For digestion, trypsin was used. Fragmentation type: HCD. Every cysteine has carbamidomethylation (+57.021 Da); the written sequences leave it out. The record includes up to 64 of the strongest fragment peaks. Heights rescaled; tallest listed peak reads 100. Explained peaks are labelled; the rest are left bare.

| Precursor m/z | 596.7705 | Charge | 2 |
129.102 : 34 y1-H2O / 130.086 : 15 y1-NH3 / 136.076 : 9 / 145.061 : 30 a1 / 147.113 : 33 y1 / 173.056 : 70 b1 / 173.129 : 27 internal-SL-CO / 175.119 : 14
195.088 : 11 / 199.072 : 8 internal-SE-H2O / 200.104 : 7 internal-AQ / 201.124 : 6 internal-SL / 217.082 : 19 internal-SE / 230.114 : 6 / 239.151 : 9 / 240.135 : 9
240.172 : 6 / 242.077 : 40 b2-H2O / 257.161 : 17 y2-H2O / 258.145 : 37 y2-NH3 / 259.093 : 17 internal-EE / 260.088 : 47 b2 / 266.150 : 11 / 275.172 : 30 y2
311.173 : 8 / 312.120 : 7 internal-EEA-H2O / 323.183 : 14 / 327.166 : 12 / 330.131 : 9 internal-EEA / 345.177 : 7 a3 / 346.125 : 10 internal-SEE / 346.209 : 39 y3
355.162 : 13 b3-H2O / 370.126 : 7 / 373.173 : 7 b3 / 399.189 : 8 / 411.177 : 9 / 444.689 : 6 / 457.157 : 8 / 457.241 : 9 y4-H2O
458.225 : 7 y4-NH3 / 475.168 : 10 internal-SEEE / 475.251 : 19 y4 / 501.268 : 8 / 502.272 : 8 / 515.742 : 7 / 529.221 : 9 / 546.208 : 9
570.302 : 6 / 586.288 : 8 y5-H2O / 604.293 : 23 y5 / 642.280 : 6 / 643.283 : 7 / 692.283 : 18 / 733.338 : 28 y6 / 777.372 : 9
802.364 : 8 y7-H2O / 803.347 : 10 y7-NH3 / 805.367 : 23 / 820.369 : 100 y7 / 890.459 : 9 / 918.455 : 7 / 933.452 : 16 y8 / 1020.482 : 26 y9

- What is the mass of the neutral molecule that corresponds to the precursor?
  A neutral mass of 1191.526 Da follows from (m/z − 1.00728) × 2.

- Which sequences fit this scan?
  (carb)-ESLSEEEAQK [very strong]